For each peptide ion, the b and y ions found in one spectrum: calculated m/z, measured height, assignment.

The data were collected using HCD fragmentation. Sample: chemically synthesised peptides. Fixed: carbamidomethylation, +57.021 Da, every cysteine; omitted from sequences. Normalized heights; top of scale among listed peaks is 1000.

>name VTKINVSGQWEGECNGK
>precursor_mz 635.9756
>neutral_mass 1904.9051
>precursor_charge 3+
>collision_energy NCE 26
peak_mz  INTENSITY  assignment
147.113  10  y1
201.123  116  b2
204.134  49  y2
318.177  61  y3
328.211  17  b6^2
329.218  31  b3
332.640  6  y6^2
371.727  32  b7^2
397.161  16  y7^2
400.237  20  b8^2
442.302  57  b4
464.267  84  b9^2
478.208  128  y4
490.201  215  y8^2
554.230  26  y9^2
556.345  85  b5
557.306  93  b10^2
582.741  19  y10^2
607.250  80  y5
621.828  73  b11^2
626.257  43  y11^2
650.338  9  b12^2
655.414  208  b6
664.272  1000  y6
675.791  17  y12^2
742.446  84  b7
789.354  10  y14^2
793.315  619  y7
799.467  69  b8
853.402  123  y15^2
880.407  7  b16^2
903.926  62  y16^2
927.526  351  b9
979.394  411  y8
1113.605  71  b10
1164.474  43  y10
1251.506  21  y11

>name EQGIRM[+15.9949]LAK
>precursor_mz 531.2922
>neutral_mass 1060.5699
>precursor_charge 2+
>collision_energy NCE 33
peak_mz  INTENSITY  assignment
147.113  1000  y1
218.150  544  y2
258.108  244  b2
315.130  88  b3
331.234  81  y3
366.179  69  b6^2
402.742  125  y7^2
422.721  90  b7^2
466.771  359  y8^2
478.269  79  y4
584.315  70  b5
634.370  150  y5
731.350  105  b6
747.455  50  y6
804.476  614  y7
844.435  224  b7
915.472  550  b8

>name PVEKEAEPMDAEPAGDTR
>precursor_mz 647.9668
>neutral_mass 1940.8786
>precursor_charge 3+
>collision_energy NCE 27
peak_mz  INTENSITY  assignment
197.128  74  b2
276.167  237  y2
308.656  432  y6^2
326.171  18  b3
440.724  133  b8^2
448.215  71  y4
506.244  19  b9^2
519.252  76  y5
563.758  237  b10^2
580.256  117  y11^2
599.276  322  b11^2
616.305  1000  y6
654.346  27  b6
663.798  214  b12^2
745.348  126  y7
783.388  240  b7
816.385  90  y8
873.386  19  y16^2
931.412  187  y9
1011.482  65  b9
1126.509  50  b10
1159.505  27  y11
1197.546  62  b11
1326.588  100  b12

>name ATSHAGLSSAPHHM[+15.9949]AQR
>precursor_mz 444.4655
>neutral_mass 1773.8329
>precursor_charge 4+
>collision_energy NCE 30
peak_mz  INTENSITY  assignment
173.092  279  b2
175.119  193  y1
397.183  144  b4
398.188  233  y6^2
446.714  1000  y7^2
505.913  153  y14^3
525.242  205  b6
525.749  500  y9^2
534.923  275  y15^3
568.606  163  y16^3
569.265  682  y10^2
638.326  177  b7
654.317  438  y12^2
658.309  271  y5
689.836  237  y13^2
725.358  167  b8

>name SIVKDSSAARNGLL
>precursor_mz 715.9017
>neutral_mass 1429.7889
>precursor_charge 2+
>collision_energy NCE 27
peak_mz  INTENSITY  assignment
132.102  38  y1
201.123  639  b2
300.192  178  b3
543.314  225  b5
565.302  59  b11^2
566.309  831  y11^2
572.352  53  y5
593.812  77  b12^2
615.844  873  y12^2
630.346  88  b6
643.389  182  y6
650.354  410  b13^2
672.386  70  y13^2
714.426  189  y7
801.458  209  y8
888.490  475  y9
1003.517  1000  y10
1131.612  468  y11
1230.680  190  y12

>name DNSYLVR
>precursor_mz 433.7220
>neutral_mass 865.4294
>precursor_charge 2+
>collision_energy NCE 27
peak_mz  INTENSITY  assignment
175.119  275  y1
230.077  375  b2
274.187  348  y2
275.671  9  y4^2
317.109  81  b3
319.187  13  y5^2
376.208  4  y6^2
387.271  989  y3
480.173  10  b4
550.335  533  y4
593.257  3  b5
637.367  1000  y5
751.410  13  y6

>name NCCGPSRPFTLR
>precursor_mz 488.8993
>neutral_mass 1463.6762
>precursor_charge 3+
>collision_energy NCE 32
peak_mz  INTENSITY  assignment
175.119  197  y1
275.081  131  b2
395.240  43  y6^2
435.112  31  b3
438.756  91  y7^2
487.283  370  y8^2
515.793  1000  y9^2
595.809  780  y10^2
633.372  171  y5
675.824  207  y11^2

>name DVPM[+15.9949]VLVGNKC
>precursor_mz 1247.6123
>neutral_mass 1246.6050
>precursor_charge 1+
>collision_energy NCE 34
peak_mz  INTENSITY  assignment
179.048  52  y1
215.103  52  b2
307.143  447  y2
312.155  128  b3
421.186  267  y3
459.191  321  b4
478.208  1000  y4
558.259  630  b5
577.276  912  y5
671.343  535  b6
690.360  640  y6
770.412  135  b7
789.429  228  y7
827.433  35  b8
936.464  24  y8
941.476  55  b9
1033.517  418  y9
1069.571  31  b10
1132.585  54  y10

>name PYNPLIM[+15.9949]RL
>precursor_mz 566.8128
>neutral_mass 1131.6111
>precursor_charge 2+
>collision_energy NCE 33
peak_mz  INTENSITY  assignment
132.102  51  y1
261.123  798  b2
288.203  38  y2
375.166  543  b3
379.733  170  y6^2
435.238  107  y3
436.755  23  y7^2
472.219  38  b4
548.323  176  y4
585.303  28  b5
661.407  92  y5
758.459  1000  y6
872.502  521  y7
1035.566  219  y8

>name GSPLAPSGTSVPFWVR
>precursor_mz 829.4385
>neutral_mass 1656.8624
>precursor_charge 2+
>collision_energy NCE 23
peak_mz  INTENSITY  assignment
175.119  11  y1
242.114  19  b3
274.187  9  y2
355.198  86  b4
426.235  531  b5
460.267  8  y3
523.287  15  b6
607.335  6  y4
610.320  9  b7
616.825  240  y11^2
652.343  120  y12^2
667.341  7  b8
704.388  139  y5
757.412  490  y14^2
768.389  15  b9
800.928  6  y15^2
803.456  17  y6
855.421  8  b10
890.488  31  y7
954.489  46  b11
991.536  18  y8
1048.557  27  y9
1135.589  31  y10
1232.642  1000  y11
1303.679  91  y12
1384.690  8  b14
1416.763  13  y13
1483.758  9  b15